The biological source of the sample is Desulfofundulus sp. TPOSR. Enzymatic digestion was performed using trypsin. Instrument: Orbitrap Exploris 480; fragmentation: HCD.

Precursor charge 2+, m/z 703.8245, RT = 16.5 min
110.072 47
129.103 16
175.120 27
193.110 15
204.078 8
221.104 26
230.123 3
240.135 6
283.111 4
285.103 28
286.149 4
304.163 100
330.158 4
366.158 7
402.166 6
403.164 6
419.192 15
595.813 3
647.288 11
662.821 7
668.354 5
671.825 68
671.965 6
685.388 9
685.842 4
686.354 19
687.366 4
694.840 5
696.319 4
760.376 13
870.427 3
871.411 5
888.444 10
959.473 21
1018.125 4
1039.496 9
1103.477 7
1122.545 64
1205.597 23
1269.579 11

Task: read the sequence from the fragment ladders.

The precursor appears at m/z 703.8245 with charge 2+; its neutral mass is 1405.634 Da.

In the y series, reading runs from the C-terminus and begins at water plus a proton (19.018):
y1 175.120: +156.102 = R
y2 304.163: +129.043 = E
y3 419.192: +115.029 = D
y5 647.288: +228.096 = a gap (could be D + L/I, or E + V, or M + P, or N + N, in either order)
y6 760.376: +113.088 = L/I
y7 888.444: +128.068 = Q
y8 959.473: +71.029 = A
y9 1122.545: +163.072 = Y
y10 1269.579: +147.034 = M(+15.99)
From the final y ion to the full peptide (MH+): 137.06 = H

b ions, from the N-terminus, starting at a proton (1.007):
b2 285.103: +284.096 = a gap (could be H + M(+15.99), in either order)
b 1103.477: +818.374 = an unread stretch
The gap from the last b ion to the whole peptide (MH+, less water) is 285.15, which corresponds to a gap (could be E + R, or V + W, in either order)

These singly charged ions give only part of the sequence: HM(+15.99)YAQL<gap 228.096>DER. Mass does not tell L from I, so L stands for either.

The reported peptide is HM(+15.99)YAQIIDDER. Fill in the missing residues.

The gap of 228.096 is ID, calculated 228.111.
The peptide's calculated mass is 1405.630 Da.

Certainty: 99%
Fragment ions:
304.163	y2
671.825	prec-CH4SO^2
1122.545	y9
110.072	imm H
285.103	b2
175.120	y1
221.104	b2-CH4SO
959.473	y8
419.192	y3
760.376	y6
1269.579	y10
647.288	y5
888.444	y7
1103.477	b9
402.166	y3-NH3
871.411	y7-NH3
286.149	y2-H2O
870.427	y7-H2O